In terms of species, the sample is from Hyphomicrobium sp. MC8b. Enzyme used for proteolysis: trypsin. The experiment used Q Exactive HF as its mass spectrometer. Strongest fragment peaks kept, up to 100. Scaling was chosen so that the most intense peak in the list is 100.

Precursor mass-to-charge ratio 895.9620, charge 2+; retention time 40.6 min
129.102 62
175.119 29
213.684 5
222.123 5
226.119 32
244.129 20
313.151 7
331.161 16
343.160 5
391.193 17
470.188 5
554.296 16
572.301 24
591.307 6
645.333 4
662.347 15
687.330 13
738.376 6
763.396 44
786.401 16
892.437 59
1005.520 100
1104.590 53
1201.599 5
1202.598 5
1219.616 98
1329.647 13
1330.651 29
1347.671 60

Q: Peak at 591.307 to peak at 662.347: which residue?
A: The peaks are 71.040 apart, matching alanine (A) with residue mass 71.037.

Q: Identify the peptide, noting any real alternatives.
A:
* ISDKQDVLETASISER, 99%

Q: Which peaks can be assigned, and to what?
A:
175.119  y1
244.129  int DK
313.151  int SDK-H2O
331.161  int SDK
343.160  int QDV
391.193  y3
554.296  b5-H2O
572.301  b5
591.307  y5
662.347  y6
687.330  b6
763.396  y7
786.401  b7
892.437  y8
1005.520  y9
1104.590  y10
1201.599  y11-H2O
1202.598  y11-NH3
1219.616  y11
1330.651  y12-NH3
1347.671  y12

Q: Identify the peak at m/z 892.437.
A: m/z 892.437 is y8: the last 8 residues (ETASISER), charge 1+.

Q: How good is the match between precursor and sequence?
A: With a calculated m/z of 895.9602, the error comes to +2.1 ppm.